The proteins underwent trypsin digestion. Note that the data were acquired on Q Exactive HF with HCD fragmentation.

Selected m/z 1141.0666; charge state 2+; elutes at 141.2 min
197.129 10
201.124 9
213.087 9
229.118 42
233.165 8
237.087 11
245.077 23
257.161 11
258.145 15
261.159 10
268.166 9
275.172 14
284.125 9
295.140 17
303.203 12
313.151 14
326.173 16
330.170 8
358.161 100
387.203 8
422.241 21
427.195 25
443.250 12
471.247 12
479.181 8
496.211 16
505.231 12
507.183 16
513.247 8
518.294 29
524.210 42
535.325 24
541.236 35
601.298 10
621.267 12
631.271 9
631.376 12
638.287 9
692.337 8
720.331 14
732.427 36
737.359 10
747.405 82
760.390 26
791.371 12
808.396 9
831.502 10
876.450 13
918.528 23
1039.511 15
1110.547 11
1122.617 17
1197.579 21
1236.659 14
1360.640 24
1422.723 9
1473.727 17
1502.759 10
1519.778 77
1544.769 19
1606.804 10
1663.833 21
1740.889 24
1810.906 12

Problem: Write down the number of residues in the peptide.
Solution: Residue count: 22.

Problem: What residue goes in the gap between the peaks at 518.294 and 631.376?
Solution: Peak-to-peak difference 113.082; matches leucine or isoleucine (L/I), residue mass 113.084.

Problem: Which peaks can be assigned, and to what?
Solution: 303.203 (y3+ +GVK) | 518.294 (y5+ +SQ) | 631.376 (y6+ +L) | 732.427 (y7+ +T) | 831.502 (y8+ +V) | 918.528 (y9+ +S) | 1122.617 (y11+ +GF) | 1236.659 (y12+ +N) | 1422.723 (y14+ +GE) | 1519.778 (y15+ +P) | 760.390 (y15++) | 1606.804 (y16+ +S) | 1663.833 (y17+ +G) | 1810.906 (y18+ +F) | 229.118 (b2+ +ID) | 358.161 (b3+ +E) | 471.247 (b4+ +I) | 1502.759 (y15-NH3+) | 201.124 (a2+) | 330.170 (a3+) | 443.250 (a4+) | 233.165 (int(IF-CO)) | 245.077 (int(DE)) | 261.159 (int(IF)) | 284.125 (int(PGE)) | 505.231 (int(DEIF))

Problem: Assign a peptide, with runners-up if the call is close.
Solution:
1. IDEIFGSPGENGFSVTLSQGVK (prob. 0.90)

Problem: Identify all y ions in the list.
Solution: y3, y5, y6, y7, y8, y9, y11, y12, y14, y15, y16, y17 and y18.